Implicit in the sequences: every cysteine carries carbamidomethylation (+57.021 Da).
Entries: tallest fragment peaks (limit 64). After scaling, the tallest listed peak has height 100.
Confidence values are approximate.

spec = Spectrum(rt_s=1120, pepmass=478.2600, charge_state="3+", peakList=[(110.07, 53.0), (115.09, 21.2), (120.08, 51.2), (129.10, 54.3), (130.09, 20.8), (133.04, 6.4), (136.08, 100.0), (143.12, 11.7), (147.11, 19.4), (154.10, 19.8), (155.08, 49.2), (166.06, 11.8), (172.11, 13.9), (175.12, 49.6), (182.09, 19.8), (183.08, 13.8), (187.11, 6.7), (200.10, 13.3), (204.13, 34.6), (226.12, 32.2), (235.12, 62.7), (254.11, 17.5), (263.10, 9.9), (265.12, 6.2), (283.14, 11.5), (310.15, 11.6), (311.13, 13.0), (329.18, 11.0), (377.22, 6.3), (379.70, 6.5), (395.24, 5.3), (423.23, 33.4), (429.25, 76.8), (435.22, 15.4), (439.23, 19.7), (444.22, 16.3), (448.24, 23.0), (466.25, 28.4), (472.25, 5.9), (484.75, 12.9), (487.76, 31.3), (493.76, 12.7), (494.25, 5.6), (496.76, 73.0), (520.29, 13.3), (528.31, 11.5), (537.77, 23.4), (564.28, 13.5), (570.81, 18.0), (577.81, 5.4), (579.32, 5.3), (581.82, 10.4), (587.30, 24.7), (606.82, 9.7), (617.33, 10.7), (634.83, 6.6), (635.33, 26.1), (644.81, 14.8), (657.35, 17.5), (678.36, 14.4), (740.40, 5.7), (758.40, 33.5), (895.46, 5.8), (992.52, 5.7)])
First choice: QAAGLPHTEVPQGK (very likely)
Modifications: none; Molecular formula: C62H101N19O20; Theoretical neutral mass: 1431.7470 Da; Matched intensity: 59%; Organism: Homo sapiens; Precursor neutral mass: 1431.758 Da
Ions assigned:
147.11,y1
204.13,y2
429.25,y4
528.31,y5
657.35,y6
758.40,y7
895.46,y8
448.24,y8(2+)
992.52,y9
496.76,y9(2+)
581.82,y11(2+)
617.33,y12(2+)
200.10,b2
129.10,y1-18
130.09,y1-17
187.11,y2-17
740.40,y7-18
439.23,y8-18(2+)
487.76,y9-18(2+)
182.09,b2-18
183.08,b2-17
254.11,b3-17
310.15,b4-18
311.13,b4-17
423.23,b5-18
520.29,b6-18
444.22,b9-18(2+)
493.76,b10-18(2+)
494.25,b10-17(2+)
172.11,a2
472.25,prec-18(3+)
226.12,int PQ
235.12,int PH
283.14,int PQG
564.28,int PHTEV
110.07,imm H

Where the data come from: Taxonomy: Homo sapiens. Conditions of this sample: material: urine; clinical group: healthy; extract: protein fraction (ultrafiltration retentate, digested); fraction: fraction 6; method: LC-MS/MS, Q Exactive. The technique used to fragment the peptides was HCD.